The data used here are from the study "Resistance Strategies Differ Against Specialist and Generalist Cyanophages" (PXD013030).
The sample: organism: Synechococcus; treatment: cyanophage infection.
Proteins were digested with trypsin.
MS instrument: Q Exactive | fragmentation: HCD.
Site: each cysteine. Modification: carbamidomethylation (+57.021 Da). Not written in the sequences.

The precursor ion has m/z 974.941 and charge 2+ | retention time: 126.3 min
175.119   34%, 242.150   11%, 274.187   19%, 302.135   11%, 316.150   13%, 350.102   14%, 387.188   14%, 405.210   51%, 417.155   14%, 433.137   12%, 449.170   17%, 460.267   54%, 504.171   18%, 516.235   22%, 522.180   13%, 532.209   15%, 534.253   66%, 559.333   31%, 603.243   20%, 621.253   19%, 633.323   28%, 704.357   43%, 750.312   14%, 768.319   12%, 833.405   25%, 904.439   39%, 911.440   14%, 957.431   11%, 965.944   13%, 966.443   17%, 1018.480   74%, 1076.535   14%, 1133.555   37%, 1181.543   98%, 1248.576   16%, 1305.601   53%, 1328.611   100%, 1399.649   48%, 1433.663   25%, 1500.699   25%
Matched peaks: y13 (1328.611), y12 (1181.543), y11 (1018.480), y6 (534.253), y5 (405.210), y14 (1399.649), y8 (704.357), y10 (904.439), y7 (633.323), y9 (833.405), y15 (1500.699), y6-H2O (516.235), b6-H2O (603.243), b6 (621.253), b4 (449.170), b5-H2O (532.209), int SDM(ox) (350.102), b7-H2O (750.312), b7 (768.319), b3 (302.135)
Likeliest peptide: VSDM(ox)TAFYNAEAVEGGSGK - strong, 90%
Elemental formula: C82H125N21O32S
Monoisotopic mass: 1947.8520 Da
Precursor neutral mass: 1947.867 Da
Residues whose order the peaks leave open: V1-D3, G15-K19